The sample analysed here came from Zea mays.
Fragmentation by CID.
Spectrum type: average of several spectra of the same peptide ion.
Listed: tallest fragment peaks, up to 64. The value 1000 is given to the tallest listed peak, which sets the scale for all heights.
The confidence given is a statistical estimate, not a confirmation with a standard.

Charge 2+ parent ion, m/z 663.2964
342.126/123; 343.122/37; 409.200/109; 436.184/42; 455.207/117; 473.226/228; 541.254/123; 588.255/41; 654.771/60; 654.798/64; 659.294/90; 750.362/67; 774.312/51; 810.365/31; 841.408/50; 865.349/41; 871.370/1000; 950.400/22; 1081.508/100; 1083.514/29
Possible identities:
  EDPLPDADPNDK, 0.99
Share of listed intensity explained: 82%; Bonds covered: 8 of 11; Order not shown by the fragments: E1-D2, N10-K12
Fragment matches: 871.370 [y8], 473.226 [y4], 342.126 [b3], 541.254 [y10^2], 455.207 [b4], 1081.508 [y10], 659.294 [y6], 654.771 [p-NH3^2], 774.312 [y7], 436.184 [y8^2], 588.255 [y5], 950.400 [b9]